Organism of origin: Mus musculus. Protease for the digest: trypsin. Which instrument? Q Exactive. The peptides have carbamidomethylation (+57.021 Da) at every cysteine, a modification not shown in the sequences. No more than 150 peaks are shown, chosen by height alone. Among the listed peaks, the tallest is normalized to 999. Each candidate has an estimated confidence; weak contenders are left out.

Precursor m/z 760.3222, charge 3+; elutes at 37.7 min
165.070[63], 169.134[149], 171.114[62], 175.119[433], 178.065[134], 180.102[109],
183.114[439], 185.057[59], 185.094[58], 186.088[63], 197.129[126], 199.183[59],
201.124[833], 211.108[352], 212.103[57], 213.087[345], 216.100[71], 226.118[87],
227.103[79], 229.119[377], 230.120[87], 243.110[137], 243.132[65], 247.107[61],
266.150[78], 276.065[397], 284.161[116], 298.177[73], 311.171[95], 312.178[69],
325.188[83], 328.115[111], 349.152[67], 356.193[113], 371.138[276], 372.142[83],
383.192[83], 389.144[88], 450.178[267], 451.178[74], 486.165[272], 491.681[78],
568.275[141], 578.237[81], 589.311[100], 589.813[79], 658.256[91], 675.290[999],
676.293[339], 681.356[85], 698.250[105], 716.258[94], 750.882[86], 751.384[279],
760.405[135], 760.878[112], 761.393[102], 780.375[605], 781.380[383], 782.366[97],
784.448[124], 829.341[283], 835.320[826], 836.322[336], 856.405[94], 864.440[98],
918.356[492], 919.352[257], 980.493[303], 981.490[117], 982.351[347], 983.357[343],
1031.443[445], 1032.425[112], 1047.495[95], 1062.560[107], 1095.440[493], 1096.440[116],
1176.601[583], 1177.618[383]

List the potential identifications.
#1 EVCDPDIGGQILM[Oxidation]CPQCDR (near certain)

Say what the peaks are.
675.290 is y5; 201.124 is a2; 835.320 is y6; 1095.440 is y8; 918.356 is y7-CH4SO; 1031.443 is y8-CH4SO; 175.119 is y1; 276.065 is internal CD; 229.119 is b2; 211.108 is b2-H2O; 982.351 is y7; 213.087 is internal DP; 983.357 is y7 M+1; 676.293 is y5 M+1; 836.322 is y6 M+1; 829.341 is b7; 371.138 is b3-H2O; 486.165 is b4-H2O; 450.178 is y3; 919.352 is y7-CH4SO M+1; 568.275 is internal PDIGGQ; 243.110 is internal GGQ; 1096.440 is y8 M+1; 356.193 is internal IGGQ; 328.115 is internal DPD; 698.250 is b6-H2O; 782.366 is y13^2; 716.258 is b6; 658.256 is y5-NH3; 230.120 is b2 M+1; 226.118 is internal PQ; 372.142 is b3-H2O M+1; 383.192 is internal PDIG; 578.237 is y4; 491.681 is y7^2; 451.178 is y3 M+1; 186.088 is internal GQ; 171.114 is internal IG; 185.094 is internal DP-CO

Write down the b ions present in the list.
b2, b6 and b7.

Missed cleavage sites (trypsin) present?
It has none.